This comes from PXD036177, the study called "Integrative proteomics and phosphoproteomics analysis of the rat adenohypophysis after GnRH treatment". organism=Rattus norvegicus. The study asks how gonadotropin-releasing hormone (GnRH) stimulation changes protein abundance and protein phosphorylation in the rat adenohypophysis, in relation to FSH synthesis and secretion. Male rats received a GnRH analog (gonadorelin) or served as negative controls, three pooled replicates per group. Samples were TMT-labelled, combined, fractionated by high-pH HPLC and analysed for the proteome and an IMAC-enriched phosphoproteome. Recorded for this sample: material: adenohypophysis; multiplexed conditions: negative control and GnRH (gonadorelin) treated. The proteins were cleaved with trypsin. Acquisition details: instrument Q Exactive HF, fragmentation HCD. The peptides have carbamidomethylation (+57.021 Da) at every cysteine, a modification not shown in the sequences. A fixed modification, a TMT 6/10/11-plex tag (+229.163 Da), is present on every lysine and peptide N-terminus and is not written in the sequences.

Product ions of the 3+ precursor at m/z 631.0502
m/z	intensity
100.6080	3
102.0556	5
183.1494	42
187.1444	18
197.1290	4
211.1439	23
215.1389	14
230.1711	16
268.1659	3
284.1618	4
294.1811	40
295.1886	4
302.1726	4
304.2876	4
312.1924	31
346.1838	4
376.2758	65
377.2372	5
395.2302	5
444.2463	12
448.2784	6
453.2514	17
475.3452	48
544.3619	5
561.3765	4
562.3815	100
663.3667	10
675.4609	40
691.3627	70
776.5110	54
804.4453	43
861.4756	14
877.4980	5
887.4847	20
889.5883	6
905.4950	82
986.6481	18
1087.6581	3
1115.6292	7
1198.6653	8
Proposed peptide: FANEITPITISVK
Posterior probability: 99%
Other possibilities: nothing close
PTMs: only the fixed ones | Formula: C82[13C]8H149N17[15N]2O24 | Precursor mass error: +2.9 ppm | Explained intensity: 91% | Taxon: Rattus norvegicus | Observed mass: 1890.129 Da
Labelled peaks:
376.28,y1+
475.35,y2+
562.38,y3+
675.46,y4+
776.51,y5+
889.59,y6+
986.65,y7+
377.24,b1+
448.28,b2+
691.36,b4+
804.45,b5+
905.50,b6+
1115.63,b8+
544.36,y3-H2O+
887.48,b6-H2O+
1198.67,b9-H2O+
663.37,a4+
877.50,a6+
183.15,int. PI-CO
187.14,int. IT-CO
197.13,int. IT-H2O
211.14,int. PI
215.14,int. IT
284.16,int. TIS-H2O
294.18,int. ITP-H2O
302.17,int. TIS
312.19,int. ITP
102.06,immonium E
230.17,whole tag